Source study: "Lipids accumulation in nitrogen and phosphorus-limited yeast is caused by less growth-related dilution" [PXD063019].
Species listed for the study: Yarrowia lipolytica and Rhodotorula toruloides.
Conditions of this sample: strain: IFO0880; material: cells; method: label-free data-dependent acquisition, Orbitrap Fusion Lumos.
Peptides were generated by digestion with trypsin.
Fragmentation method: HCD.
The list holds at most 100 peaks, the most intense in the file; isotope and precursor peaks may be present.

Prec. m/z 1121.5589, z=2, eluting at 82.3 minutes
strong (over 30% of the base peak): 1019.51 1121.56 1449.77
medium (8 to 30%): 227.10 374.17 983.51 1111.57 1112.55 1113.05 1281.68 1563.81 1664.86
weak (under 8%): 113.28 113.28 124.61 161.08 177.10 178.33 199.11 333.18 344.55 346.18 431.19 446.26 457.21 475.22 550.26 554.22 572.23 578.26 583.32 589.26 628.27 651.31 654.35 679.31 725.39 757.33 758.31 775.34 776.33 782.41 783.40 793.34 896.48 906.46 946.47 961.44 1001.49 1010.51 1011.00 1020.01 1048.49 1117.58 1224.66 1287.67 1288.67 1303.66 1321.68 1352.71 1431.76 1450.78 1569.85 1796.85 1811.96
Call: GFPEFTNPAGLQSLEAHLADK [high]
Chemical formula: C101H152N26O32
Matched intensity: 89%
Labelled peaks: {"333.18": "y3 +ADK", "446.26": "y4 +L", "583.32": "y5 +H", "654.35": "y6 +A", "783.40": "y7 +E", "896.48": "y8 +L", "983.51": "y9 +S", "1111.57": "y10 +Q", "1224.66": "y11 +L", "1281.68": "y12 +G", "1352.71": "y13 +A", "1449.77": "y14 +P", "725.39": "y14(2+)", "1563.81": "y15 +N", "782.41": "y15(2+)", "1664.86": "y16 +T", "906.46": "y17(2+) +F", "1019.51": "y19(2+) +PE", "431.19": "b4", "578.26": "b5 +F", "679.31": "b6 +T", "793.34": "b7 +N", "961.44": "b9 +PA", "1796.85": "b17", "1048.49": "b20(2+) +LAD", "1431.76": "y14-H2O", "1010.51": "y19-H2O(2+)", "1011.00": "y19-NH3(2+)", "775.34": "b7-H2O", "776.33": "b7-NH3", "946.47": "b18-H2O(2+)", "177.10": "a2", "550.26": "a5", "651.31": "a6", "1112.55": "p-H2O(2+)", "1121.56": "p(2+)", "199.11": "int(PE-CO)", "227.10": "int(PE)", "374.17": "int(FPE)", "475.22": "int(PEFT)", "589.26": "int(PEFTN)", "1113.05": "p-H2O(2+) isotope", "1450.78": "y14 isotope"}